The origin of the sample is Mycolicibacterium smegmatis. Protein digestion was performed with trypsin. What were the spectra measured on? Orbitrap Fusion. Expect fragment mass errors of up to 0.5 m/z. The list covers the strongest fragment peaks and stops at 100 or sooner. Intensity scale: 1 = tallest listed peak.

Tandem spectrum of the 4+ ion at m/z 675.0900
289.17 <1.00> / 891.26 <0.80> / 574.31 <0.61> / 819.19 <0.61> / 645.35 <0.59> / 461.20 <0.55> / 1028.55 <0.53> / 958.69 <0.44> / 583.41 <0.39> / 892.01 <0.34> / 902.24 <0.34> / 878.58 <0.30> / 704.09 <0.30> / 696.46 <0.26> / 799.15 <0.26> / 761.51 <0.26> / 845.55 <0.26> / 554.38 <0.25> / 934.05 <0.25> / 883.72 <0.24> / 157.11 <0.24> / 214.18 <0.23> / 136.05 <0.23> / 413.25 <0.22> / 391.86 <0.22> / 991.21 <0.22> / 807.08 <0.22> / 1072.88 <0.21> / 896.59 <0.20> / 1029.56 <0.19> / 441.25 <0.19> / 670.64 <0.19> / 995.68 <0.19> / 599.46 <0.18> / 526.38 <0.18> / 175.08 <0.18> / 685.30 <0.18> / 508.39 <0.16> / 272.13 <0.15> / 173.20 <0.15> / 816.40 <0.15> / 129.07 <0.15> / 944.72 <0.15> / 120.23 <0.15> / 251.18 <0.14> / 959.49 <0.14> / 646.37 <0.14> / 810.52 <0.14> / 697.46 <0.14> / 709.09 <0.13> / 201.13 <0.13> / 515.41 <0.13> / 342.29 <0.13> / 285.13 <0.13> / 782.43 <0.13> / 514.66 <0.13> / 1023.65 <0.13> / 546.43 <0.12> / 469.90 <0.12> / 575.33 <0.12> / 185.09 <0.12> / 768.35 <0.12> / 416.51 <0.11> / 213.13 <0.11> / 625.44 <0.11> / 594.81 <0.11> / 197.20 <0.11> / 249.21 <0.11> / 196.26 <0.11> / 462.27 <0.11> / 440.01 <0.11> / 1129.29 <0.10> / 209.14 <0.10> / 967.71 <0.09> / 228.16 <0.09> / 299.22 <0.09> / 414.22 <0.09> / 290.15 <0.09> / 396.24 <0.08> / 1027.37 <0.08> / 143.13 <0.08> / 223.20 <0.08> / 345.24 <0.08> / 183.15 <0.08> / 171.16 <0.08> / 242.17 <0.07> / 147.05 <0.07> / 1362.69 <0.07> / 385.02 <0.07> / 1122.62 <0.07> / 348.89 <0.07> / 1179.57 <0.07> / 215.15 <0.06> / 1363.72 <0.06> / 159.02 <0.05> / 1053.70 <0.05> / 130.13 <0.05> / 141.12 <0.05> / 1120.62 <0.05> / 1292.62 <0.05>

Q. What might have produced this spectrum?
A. VGFHLYNTEDDLERLLHALGDNR
Chance of being right: 99%

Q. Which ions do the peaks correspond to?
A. 175.08 = y1, 289.17 = y2, 461.20 = y4, 574.31 = y5, 645.35 = y6, 782.43 = y7, 391.86 = y7 2+, 704.09 = y12 2+, 761.51 = y13 2+, 819.19 = y14 2+, 883.72 = y15 2+, 934.05 = y16 2+, 991.21 = y17 2+, 1072.88 = y18 2+, 1129.29 = y19 2+, 157.11 = b2, 441.25 = b4, 554.38 = b5, 416.51 = b7 2+, 845.55 = b14 2+, 902.24 = b15 2+, 958.69 = b16 2+, 1027.37 = b17 2+, 272.13 = y2-NH3, 1053.70 = b18-H2O 2+, 129.07 = a2, 413.25 = a4, 670.64 = precursor-H2O 4+, 120.23 = imm. F, 136.05 = imm. Y, 462.27 = y4 M+1, 575.33 = y5 M+1

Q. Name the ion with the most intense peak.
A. Identity of m/z 289.17: y2 - the last 2 residues (NR), charge 1+.